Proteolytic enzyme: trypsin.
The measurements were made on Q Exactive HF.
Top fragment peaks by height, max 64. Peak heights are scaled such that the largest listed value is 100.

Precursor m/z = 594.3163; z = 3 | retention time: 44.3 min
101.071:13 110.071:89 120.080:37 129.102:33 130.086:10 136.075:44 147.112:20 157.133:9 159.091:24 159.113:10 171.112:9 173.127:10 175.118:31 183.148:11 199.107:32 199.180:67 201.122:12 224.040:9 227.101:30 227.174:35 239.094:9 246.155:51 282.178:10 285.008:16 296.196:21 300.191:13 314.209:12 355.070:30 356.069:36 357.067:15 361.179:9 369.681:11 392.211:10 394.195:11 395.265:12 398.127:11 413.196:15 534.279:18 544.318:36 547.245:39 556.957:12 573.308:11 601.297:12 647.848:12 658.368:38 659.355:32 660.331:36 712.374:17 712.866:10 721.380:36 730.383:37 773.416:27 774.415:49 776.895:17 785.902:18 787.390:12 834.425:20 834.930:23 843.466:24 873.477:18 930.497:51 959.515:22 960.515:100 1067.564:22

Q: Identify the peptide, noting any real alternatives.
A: IPEFGGLHSLADLQQR
Confidence in the match: 0.99
Next best: none close

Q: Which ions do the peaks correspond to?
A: y(1) at 175.118; y(4) at 544.318; y(5) at 659.355; y(6) at 730.383; y(7) at 843.466; y(8) at 930.497; y(9) at 1067.564; y(9)++ at 534.279; y(12)++ at 647.848; y(13)++ at 721.380; y(14)++ at 785.902; y(15)++ at 834.425; b(6) at 601.297; y(6)-H2O at 712.374; y(13)-NH3++ at 712.866; y(14)-H2O++ at 776.895; a(2) at 183.148; imm. Q at 101.071; imm. H at 110.071; imm. F at 120.080; y(15)++ 13C at 834.930
Likely interfering peptide: ILSVLLGEDAR (2+), giving b(2) at 227.174; y(2) at 246.155; b(3) at 314.209; y(3) at 361.179; y(5) at 547.245; y(6) at 660.331; y(7) at 773.416; y(9) at 959.515